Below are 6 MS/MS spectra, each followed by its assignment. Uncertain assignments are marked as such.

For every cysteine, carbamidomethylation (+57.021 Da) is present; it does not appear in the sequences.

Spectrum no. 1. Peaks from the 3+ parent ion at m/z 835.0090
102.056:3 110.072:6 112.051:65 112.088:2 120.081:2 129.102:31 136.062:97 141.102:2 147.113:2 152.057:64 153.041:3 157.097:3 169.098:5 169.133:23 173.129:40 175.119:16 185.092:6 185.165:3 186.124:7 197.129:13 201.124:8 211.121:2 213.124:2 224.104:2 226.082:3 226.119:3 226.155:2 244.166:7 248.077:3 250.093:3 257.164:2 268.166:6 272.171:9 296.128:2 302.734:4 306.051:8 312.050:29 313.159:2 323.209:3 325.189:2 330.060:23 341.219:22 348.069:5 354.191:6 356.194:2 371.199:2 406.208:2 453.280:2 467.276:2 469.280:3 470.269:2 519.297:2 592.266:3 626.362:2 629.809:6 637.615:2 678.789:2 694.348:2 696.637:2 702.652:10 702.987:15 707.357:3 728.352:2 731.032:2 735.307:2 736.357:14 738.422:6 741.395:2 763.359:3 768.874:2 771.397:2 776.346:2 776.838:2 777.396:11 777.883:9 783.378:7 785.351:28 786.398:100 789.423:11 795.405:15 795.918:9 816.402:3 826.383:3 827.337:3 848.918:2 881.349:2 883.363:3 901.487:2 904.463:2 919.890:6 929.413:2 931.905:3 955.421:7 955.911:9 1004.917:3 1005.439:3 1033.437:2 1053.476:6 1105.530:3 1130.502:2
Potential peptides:
1) SLPVAGKGGDS(ph)GDES(ph)EDDREPPK picked at isotope +1 [45%]
2) S(ph)LPVAGKGGDSGDES(ph)EDDREPPK picked at isotope +1 [35%]
Too few site-determining ions to place the modification firmly.
Marked peaks (top candidate):
- 102.056: E immonium
- 112.088: R-17 immonium
- 129.102: y1-18
- 147.113: y1
- 173.129: a2
- 201.124: b2
- 226.155: y2-18
- 244.166: y2
- 323.209: y3-18
- 341.219: y3
- 371.199: y6(2+)
- 592.266: y10-98(2+)
- 626.362: y5
- 741.395: y6

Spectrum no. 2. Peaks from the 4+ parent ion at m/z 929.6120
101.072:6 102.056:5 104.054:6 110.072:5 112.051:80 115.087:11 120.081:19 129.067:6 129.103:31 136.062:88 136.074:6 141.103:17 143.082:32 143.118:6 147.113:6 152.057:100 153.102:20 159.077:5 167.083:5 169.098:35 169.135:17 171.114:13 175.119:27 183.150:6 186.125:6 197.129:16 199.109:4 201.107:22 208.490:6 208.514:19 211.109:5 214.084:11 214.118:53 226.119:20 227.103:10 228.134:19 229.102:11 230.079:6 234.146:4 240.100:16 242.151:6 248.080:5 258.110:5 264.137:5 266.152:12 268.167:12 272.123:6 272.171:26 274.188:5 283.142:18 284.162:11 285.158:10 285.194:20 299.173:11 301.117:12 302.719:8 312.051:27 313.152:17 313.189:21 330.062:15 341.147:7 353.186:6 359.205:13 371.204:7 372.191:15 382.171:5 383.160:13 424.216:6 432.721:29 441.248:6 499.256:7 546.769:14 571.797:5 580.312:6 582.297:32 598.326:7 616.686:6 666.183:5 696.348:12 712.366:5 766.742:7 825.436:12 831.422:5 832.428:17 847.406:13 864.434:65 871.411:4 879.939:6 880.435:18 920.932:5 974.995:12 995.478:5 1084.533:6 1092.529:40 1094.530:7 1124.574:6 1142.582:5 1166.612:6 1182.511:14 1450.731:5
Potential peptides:
1) AAAVQVGDLPPS(ph)DS(ph)EES(ph)EDDANDAPMPANPNHSK [70%]
Marked peaks:
- 101.072: Q immonium
- 102.056: E immonium
- 104.054: M immonium
- 110.072: H immonium
- 115.087: a2
- 129.103: y1-18
- 143.082: b2
- 147.113: y1
- 186.125: a3
- 214.118: b3
- 234.146: y2
- 242.151: int. AAV
- 272.123: int. VGD
- 283.142: y5-17(2+)
- 285.158: int. QVG
- 285.194: a4
- 299.173: int. AVQ
- 301.117: int. DAN
- 313.189: b4
- 371.204: y3
- 424.216: b5-17
- 432.721: y8(2+)
- 441.248: b5
- 546.769: y10(2+)
- 580.312: b7-17
- 582.297: y5
- 696.348: y6
- 712.366: b8
- 847.406: y8-17
- 864.434: y8
- 995.478: y9
- 1092.529: y10

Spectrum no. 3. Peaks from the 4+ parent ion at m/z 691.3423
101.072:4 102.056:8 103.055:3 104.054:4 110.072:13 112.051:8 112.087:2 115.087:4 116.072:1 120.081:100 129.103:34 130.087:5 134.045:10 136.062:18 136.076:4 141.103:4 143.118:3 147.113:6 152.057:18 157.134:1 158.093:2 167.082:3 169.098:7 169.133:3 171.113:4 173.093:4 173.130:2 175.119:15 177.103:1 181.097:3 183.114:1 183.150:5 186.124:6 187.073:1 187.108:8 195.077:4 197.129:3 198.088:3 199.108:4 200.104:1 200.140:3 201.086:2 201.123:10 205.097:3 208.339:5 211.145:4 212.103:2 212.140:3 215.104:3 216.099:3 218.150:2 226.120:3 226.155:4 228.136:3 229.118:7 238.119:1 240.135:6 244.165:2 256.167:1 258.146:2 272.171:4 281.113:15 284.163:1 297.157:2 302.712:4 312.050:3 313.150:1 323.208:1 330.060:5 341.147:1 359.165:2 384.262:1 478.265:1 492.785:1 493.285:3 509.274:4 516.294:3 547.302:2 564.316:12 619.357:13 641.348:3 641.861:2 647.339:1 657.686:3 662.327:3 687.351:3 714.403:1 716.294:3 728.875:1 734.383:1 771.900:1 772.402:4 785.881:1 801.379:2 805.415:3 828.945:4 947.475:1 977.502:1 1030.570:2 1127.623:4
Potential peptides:
1) KAALLNGDET(ph)PAGDAEPPKADPTFVR picked at isotope +2 [70%]
2) KAALLN(deam)GDET(ph)PAGDAEPPKADPTFVR picked at isotope +1 [15%]
Either deamidation, or the instrument picked a heavier isotope.
Marked peaks (top candidate):
- 102.056: E immonium
- 112.087: R-17 immonium
- 120.081: F immonium
- 158.093: y1-17
- 175.119: y1
- 183.114: b2-17
- 200.140: b2
- 226.120: int. PAG
- 256.167: int. AAL
- 323.208: int. PPK
- 341.147: int. PAGD
- 384.262: b4
- 509.274: int. PPKAD
- 564.316: y10(2+)
- 619.357: y5
- 734.383: y6
- 805.415: y7
- 1030.570: y9
- 1127.623: y10

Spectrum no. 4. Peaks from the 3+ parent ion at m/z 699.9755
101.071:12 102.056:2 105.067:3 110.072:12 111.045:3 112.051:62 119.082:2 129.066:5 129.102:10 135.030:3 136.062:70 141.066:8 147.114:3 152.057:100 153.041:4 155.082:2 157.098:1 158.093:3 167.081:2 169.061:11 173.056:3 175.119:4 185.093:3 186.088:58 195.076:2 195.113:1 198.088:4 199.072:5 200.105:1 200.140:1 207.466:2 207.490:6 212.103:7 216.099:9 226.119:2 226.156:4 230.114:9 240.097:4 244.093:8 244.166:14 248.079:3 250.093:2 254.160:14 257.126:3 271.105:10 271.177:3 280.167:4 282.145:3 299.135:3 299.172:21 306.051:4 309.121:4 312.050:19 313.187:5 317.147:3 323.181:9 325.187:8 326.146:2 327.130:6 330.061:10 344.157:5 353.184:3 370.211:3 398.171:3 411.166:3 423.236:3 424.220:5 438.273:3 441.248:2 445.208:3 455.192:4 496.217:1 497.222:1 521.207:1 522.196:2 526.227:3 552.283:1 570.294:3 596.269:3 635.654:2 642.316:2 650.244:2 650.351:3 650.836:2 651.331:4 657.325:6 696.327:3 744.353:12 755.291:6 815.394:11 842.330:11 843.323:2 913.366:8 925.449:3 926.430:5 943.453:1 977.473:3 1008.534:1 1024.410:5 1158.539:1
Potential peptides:
1) ANLADGATQSQQASSEQS(ph)PK [99%]
Marked peaks:
- 101.071: Q immonium
- 102.056: E immonium
- 129.102: y1-18
- 147.114: y1
- 157.098: y3-98(2+)
- 158.093: a2
- 169.061: b2-17
- 186.088: b2
- 212.103: int. GAT-18
- 226.156: y2-18
- 230.114: int. GAT
- 244.093: int. ADG
- 244.166: y2
- 271.177: a3
- 282.145: b3-17
- 299.135: int. TQS-18
- 299.172: b3
- 313.187: y3-98
- 317.147: int. TQS
- 326.146: int. QSQ-18
- 344.157: int. QSQ
- 353.184: b4-17
- 370.211: b4
- 411.166: y3
- 441.248: y4-98
- 445.208: int. TQSQ
- 522.196: y4-17
- 570.294: y5-98
- 596.269: b7-17
- 650.244: y5-18
- 657.325: y6-98
- 696.327: b8-18
- 744.353: y7-98
- 755.291: y6
- 815.394: y8-98
- 842.330: y7
- 913.366: y8
- 943.453: y9-98
- 1024.410: y9-17
- 1158.539: y11-98

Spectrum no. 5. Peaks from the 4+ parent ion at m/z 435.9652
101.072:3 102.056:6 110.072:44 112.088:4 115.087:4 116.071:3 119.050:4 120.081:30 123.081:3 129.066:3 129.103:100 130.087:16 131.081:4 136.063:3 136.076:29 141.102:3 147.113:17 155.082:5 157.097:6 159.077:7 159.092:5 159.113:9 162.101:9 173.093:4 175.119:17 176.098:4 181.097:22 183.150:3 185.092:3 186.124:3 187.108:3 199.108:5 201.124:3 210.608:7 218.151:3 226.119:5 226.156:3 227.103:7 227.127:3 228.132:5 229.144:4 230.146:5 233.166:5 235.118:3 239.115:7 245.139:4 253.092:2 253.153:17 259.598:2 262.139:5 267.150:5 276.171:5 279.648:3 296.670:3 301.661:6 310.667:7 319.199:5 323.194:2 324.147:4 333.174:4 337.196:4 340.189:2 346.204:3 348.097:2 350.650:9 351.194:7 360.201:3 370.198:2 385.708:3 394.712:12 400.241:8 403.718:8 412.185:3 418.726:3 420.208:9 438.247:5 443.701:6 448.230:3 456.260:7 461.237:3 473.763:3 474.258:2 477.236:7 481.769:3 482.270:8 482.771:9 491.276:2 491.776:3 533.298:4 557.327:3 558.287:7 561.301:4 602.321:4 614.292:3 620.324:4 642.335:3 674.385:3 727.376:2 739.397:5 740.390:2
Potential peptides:
1) RGHS(ph)LSVSPPWHTAK picked at isotope +1 [98%]
Marked peaks:
- 110.072: H immonium
- 112.088: R-17 immonium
- 129.103: y1-18
- 130.087: y1-17
- 147.113: y1
- 159.092: W immonium
- 176.098: b3(2+)
- 201.124: y2-17
- 210.608: b4-98(2+)
- 218.151: y2
- 259.598: b4(2+)
- 267.150: b5-98(2+)
- 310.667: b6-98(2+)
- 319.199: y3
- 323.194: a3
- 333.174: b3-18
- 350.650: b6-18(2+)
- 351.194: b3
- 360.201: b7-98(2+)
- 370.198: y6(2+)
- 403.718: b8-98(2+)
- 418.726: y7(2+)
- 420.208: b4-98
- 438.247: y4-18
- 443.701: b8-18(2+)
- 456.260: y4
- 533.298: b5-98
- 620.324: b6-98
- 642.335: y5
- 739.397: y6

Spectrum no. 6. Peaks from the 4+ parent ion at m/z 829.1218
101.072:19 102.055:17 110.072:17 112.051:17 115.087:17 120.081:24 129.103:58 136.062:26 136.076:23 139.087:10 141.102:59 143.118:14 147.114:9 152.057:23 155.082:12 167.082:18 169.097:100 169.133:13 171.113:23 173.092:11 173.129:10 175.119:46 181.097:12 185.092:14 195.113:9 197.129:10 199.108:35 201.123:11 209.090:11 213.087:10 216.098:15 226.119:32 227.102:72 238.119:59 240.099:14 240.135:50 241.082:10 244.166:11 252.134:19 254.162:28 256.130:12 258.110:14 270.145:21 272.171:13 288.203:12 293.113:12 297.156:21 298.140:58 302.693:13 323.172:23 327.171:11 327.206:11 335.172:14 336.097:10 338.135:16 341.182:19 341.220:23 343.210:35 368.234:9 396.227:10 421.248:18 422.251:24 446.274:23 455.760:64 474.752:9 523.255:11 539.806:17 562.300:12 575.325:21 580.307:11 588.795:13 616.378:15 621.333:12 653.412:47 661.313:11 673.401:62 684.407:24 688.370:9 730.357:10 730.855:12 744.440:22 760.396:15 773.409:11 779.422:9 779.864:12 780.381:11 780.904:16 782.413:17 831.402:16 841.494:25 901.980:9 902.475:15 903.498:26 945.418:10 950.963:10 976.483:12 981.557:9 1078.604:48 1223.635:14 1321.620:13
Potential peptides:
1) GLELHAT(ph)GGSASQEQYEPEAPAS(ph)PAGGISALR picked at isotope +2 [40%]
2) GLELHATGGS(ph)ASQEQYEPEAPAS(ph)PAGGISALR picked at isotope +2 [25%]
3) GLELHATGGSAS(ph)QEQYEPEAPAS(ph)PAGGISALR picked at isotope +2 [20%]
Too few site-determining ions to place the modification firmly.
Marked peaks (top candidate):
- 101.072: Q immonium
- 102.055: E immonium
- 110.072: H immonium
- 136.076: Y immonium
- 143.118: a2
- 171.113: b2
- 175.119: y1
- 216.098: int. GSA
- 226.119: int. PAG
- 240.135: int. APA
- 288.203: y2
- 298.140: int. PEA
- 336.097: int. PAS(ph)
- 396.227: int. PAGGI
- 421.248: y9(2+)
- 446.274: y4
- 455.760: y10-98(2+)
- 539.806: y12-98(2+)
- 575.325: y13-98(2+)
- 588.795: y12(2+)
- 616.378: y6
- 621.333: b6
- 673.401: y7
- 688.370: y15-98(2+)
- 744.440: y8
- 841.494: y9
- 976.483: b11-98
- 981.557: y11-98
- 1078.604: y12-98

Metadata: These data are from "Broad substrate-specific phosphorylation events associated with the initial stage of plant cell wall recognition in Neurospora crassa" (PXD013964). The sample was sourced from Neurospora crassa. enzyme=trypsin. MS instrument: Q Exactive.